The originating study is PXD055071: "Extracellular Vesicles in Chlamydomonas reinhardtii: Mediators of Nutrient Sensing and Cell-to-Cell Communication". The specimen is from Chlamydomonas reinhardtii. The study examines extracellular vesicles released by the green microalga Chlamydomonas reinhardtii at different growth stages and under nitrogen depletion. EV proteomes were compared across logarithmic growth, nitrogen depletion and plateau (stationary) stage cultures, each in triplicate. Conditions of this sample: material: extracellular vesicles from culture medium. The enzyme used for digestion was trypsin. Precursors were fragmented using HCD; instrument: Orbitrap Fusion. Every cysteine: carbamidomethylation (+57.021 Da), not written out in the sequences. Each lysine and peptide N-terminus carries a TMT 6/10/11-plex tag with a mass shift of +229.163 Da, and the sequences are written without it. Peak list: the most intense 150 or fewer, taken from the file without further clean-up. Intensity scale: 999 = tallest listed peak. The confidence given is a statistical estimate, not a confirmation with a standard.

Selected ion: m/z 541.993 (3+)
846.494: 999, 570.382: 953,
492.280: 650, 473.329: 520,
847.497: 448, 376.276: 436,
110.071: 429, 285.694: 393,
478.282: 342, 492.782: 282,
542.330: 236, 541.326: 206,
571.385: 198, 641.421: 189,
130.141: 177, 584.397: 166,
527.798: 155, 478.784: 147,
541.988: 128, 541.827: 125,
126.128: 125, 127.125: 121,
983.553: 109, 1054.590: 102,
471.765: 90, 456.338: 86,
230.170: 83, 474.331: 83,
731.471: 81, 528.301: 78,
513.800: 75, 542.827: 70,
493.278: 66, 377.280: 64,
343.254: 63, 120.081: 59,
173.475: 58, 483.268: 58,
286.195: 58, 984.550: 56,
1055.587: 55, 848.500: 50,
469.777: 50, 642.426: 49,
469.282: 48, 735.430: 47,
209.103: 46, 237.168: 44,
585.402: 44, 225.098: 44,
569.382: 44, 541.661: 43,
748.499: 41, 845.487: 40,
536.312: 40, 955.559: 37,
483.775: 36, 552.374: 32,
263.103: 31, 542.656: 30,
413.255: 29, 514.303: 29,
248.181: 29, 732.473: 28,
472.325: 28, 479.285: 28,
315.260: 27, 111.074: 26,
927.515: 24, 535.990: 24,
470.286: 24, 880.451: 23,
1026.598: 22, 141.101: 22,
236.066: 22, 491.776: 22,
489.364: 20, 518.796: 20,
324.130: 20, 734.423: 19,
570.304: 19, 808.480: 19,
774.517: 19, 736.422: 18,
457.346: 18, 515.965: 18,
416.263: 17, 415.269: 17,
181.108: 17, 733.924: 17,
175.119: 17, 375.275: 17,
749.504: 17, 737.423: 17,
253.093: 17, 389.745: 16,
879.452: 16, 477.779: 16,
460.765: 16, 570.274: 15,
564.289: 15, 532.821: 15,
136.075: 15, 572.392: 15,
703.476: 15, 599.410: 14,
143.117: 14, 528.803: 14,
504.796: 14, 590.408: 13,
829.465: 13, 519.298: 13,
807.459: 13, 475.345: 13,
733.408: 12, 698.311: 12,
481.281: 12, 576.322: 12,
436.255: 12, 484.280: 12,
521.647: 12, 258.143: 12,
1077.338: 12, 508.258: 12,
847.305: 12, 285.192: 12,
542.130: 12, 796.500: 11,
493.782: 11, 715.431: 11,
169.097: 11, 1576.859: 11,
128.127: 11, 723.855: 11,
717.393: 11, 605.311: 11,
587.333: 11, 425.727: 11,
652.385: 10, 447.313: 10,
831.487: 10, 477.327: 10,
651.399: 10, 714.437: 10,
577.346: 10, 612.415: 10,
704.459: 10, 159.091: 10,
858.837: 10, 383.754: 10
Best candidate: IIQFDHAPPK 0.99
PTMs: only the fixed ones
Formula: C71[13C]8H124N16[15N]2O18
Theoretical neutral mass: 1622.9550 Da
Bond coverage: 9 of 9
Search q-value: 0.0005
Precursor neutral mass: 1622.957 Da
Residues the ladder does not order: none
Interpreted peaks:
* 110.071 = imm. H
* 111.074 = imm. H iso1
* 120.081 = imm. F
* 126.128 = reporter ion
* 127.125 = reporter ion
* 128.127 = reporter ion
* 130.141 = reporter ion
* 141.101 = int(AP-CO)
* 169.097 = int(AP)
* 181.108 = int(HA-CO)
* 209.103 = int(HA)
* 225.098 = int(DH-CO)
* 230.170 = intact tag
* 237.168 = y2++
* 253.093 = int(DH)
* 263.103 = int(FD)
* 285.694 = y3++
* 286.195 = y3++ iso1
* 315.260 = a1
* 324.130 = int(DHA)
* 343.254 = b1
* 376.276 = y1
* 377.280 = y1 iso1
* 389.745 = y5++
* 456.338 = b2
* 457.346 = b2 iso1
* 473.329 = y2
* 474.331 = y2 iso1
* 492.280 = b6++
* 492.782 = b6++ iso1
* 518.796 = b7-H2O++
* 519.298 = b7-H2O++ iso1
* 527.798 = b7++
* 528.301 = b7++ iso1
* 528.803 = b7++ iso2
* 535.990 = precursor-H2O+++
* 536.312 = precursor-NH3+++
* 552.374 = y3-H2O
* 570.382 = y3
* 571.385 = y3 iso1
* 572.392 = y3 iso2
* 576.322 = b8++
* 584.397 = b3
* 585.402 = b3 iso1
* 641.421 = y4
* 642.426 = y4 iso1
* 703.476 = a4
* 714.437 = b4-NH3
* 731.471 = b4
* 732.473 = b4 iso1
* 829.465 = b5-NH3
* 846.494 = b5
* 847.497 = b5 iso1
* 848.500 = b5 iso2
* 955.559 = a6
* 983.553 = b6
* 984.550 = b6 iso1
* 1026.598 = a7
* 1054.590 = b7
* 1055.587 = b7 iso1